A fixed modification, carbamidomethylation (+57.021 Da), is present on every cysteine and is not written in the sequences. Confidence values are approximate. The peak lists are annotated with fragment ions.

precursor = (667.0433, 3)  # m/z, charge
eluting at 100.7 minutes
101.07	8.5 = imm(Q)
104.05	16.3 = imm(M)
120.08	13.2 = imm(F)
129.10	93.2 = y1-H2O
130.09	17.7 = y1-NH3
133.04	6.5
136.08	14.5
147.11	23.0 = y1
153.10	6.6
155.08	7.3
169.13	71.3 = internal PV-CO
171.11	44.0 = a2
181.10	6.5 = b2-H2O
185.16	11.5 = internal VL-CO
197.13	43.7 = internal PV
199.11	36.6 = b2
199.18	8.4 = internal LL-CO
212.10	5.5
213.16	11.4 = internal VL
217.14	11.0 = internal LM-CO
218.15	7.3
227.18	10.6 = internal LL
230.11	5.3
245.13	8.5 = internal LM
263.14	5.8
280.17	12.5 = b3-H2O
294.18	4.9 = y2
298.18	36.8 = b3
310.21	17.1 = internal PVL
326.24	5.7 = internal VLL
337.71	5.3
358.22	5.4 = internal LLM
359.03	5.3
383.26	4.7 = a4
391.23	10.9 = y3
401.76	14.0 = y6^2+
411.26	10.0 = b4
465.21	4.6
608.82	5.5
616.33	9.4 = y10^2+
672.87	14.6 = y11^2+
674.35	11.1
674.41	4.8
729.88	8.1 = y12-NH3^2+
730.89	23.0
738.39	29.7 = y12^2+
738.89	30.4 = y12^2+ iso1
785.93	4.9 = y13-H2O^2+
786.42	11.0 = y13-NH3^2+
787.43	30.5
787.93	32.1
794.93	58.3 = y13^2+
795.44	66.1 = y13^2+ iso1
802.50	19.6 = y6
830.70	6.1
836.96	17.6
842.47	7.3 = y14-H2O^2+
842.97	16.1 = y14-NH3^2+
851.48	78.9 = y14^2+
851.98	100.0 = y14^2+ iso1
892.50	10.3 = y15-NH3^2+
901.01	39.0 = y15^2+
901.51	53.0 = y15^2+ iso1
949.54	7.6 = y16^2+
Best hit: TPVLLMLGQEDRRVPFK
Est. probability: 0.99
Share of listed intensity explained: 85% | Protein match: Acylamino-acid-releasing enzyme (Apeh, Q8R146) | Residues: 665-681 | Measured neutral mass: 1998.108 Da

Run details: In terms of species, the sample is from Mus musculus. Sample conditions: fraction: SAX fraction pH 11. Digestion of the proteins employed trypsin. The fragments were produced by HCD.